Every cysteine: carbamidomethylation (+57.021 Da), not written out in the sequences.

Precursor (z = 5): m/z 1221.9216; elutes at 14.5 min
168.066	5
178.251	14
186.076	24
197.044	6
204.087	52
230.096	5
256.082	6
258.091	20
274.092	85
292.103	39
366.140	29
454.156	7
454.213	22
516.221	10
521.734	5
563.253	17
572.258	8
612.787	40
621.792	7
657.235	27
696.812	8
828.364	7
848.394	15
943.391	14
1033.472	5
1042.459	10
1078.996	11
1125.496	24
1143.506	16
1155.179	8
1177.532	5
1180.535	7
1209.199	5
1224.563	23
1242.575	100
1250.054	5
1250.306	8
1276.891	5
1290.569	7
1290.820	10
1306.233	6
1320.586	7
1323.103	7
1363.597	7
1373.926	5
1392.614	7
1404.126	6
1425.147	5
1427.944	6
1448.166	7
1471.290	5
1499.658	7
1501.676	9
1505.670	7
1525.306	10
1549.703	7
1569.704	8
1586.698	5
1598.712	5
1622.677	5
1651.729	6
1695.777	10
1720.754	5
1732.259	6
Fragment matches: no ion series assigned
Best hit: no confident match

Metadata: The sample was obtained from Homo sapiens. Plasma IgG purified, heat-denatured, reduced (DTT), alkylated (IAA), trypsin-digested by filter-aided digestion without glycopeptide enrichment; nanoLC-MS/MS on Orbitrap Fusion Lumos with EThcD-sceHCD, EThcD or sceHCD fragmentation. Digest: trypsin. The mass spectrometer used was Orbitrap Fusion Lumos, with HCD as the fragmentation method.